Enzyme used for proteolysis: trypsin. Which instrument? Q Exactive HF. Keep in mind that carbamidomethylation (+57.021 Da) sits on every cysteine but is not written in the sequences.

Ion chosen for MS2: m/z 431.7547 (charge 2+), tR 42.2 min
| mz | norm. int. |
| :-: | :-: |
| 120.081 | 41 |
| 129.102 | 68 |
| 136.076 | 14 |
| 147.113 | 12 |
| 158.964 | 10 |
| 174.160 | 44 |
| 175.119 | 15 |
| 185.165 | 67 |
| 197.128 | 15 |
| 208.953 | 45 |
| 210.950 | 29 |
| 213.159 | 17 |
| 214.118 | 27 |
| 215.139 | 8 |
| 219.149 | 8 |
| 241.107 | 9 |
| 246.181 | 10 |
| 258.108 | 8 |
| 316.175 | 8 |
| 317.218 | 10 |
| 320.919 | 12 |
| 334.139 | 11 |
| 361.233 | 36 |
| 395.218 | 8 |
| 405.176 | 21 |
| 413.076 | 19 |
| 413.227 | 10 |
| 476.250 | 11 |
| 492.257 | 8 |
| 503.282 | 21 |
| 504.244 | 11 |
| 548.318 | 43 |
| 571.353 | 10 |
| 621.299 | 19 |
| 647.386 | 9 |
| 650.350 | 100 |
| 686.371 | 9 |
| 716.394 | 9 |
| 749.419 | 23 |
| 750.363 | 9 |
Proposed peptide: IVFGEAVK, 99%
Modified residues: none | Precursor error: -1.3 ppm | Share of listed intensity explained: 48% | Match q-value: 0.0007 | Measured neutral mass: 861.495 Da | Order taken from the database: G4-E5
Assignments: Imm-F = 120.081 | y1-H2O = 129.102 | y1 = 147.113 | a2 = 185.165 | b2 = 213.159 | y2 = 246.181 | internal-GEA = 258.108 | y3 = 317.218 | internal-FGE = 334.139 | internal-FGEA = 405.176 | y5 = 503.282 | y6 = 650.350 | b7 = 716.394 | y7 = 749.419